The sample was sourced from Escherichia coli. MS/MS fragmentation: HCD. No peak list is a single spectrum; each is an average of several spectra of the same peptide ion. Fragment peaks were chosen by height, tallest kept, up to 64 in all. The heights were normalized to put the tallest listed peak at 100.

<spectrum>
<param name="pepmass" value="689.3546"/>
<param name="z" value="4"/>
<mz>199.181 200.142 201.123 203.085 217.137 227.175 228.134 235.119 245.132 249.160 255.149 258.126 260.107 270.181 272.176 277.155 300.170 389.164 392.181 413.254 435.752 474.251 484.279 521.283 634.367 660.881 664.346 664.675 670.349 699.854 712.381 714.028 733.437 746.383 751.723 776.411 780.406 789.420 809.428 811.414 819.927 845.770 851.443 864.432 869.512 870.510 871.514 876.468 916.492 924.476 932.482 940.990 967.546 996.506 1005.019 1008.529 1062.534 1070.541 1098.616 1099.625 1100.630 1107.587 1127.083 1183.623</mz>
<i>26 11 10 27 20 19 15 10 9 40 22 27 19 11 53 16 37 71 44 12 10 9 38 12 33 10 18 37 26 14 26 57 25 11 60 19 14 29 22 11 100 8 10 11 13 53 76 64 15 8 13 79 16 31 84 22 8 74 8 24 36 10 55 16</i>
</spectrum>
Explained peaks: 199.181 = internal-LL-CO; 201.123 = internal-IS; 203.085 = b2; 217.137 = internal-LM-CO; 227.175 = internal-LL; 235.119 = internal-PH; 245.132 = internal-LM; 258.126 = internal-AW; 260.107 = internal-MQ; 272.176 = internal-WL-CO; 300.170 = internal-WL; 389.164 = b3; 413.254 = internal-WLL; 435.752 = y7²⁺; 484.279 = y8²⁺; 521.283 = y4; 634.367 = y5; 670.349 = y17³⁺; 712.381 = y12²⁺; 714.028 = y18³⁺; 733.437 = y6; 751.723 = y19³⁺; 776.411 = y13²⁺; 789.420 = y20³⁺; 811.414 = y14-NH3²⁺; 819.927 = y14²⁺; 851.443 = y21³⁺; 876.468 = y15²⁺; 932.482 = y16-NH3²⁺; 940.990 = y16²⁺; 967.546 = y8; 996.506 = y17-NH3²⁺; 1005.019 = y17²⁺; 1070.541 = y18²⁺; 1127.083 = y19²⁺; 1183.623 = y20²⁺
Sequence: MAWLLMQEISQGNREPHVLQAFR
ID confidence: very high
Other possibilities: none
Formula: C122H192N36O33S2
Matched intensity: 68%
Residues the ladder does not order: M1-A2, G12-E15, Q20-R23